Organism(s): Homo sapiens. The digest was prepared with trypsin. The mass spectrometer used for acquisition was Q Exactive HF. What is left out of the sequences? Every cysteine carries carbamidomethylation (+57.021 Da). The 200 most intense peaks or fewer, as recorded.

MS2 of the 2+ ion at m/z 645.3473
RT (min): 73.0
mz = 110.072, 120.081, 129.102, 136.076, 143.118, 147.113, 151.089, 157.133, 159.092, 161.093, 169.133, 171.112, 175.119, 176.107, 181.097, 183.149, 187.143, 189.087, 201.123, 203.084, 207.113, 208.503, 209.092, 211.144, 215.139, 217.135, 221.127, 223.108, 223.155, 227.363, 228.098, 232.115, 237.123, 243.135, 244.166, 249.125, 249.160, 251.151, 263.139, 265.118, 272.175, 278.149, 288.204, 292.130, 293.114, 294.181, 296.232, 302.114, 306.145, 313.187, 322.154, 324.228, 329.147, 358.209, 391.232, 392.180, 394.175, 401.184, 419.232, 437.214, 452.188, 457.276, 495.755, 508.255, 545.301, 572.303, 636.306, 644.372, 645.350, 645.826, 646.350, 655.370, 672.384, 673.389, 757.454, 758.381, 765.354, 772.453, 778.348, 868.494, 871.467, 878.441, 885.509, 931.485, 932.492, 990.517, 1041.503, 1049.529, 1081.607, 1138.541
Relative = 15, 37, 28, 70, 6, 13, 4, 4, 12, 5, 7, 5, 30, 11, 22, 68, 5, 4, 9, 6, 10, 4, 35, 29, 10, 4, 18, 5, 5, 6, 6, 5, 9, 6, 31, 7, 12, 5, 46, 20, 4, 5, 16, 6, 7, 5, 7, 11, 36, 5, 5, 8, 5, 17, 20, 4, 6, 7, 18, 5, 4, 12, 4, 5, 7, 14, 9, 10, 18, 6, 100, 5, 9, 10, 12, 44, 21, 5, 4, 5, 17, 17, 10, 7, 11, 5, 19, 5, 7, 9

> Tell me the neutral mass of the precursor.
The calculation (m/z − 1.00728) × 2 returns 1288.680 Da.

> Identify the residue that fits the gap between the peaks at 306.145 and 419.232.
Gap: 113.087 | Match: leucine or isoleucine (L/I) | Residue mass: 113.084

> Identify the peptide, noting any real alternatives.
[Gln->pyro-Glu]-QPPLIWDVNPK
P(correct): 0.99
Not ruled out: nothing close

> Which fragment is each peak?
mz,ion
758.381,y6
306.145,b3
209.092,b2
244.166,y2
129.102,y1-H2O
181.097,a2
391.232,a4
645.350,prec 2+
419.232,b4
358.209,y3
871.467,y7
572.303,y5
147.113,y1
457.276,y4
159.092,W immonium
932.492,b8
324.228,internal PLI
401.184,internal WDV
1081.607,y9
278.149,a3
329.147,internal DVN

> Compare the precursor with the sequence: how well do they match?
The deviation from the calculated m/z of 645.3481 is -1.2 ppm.

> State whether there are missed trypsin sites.
It has none.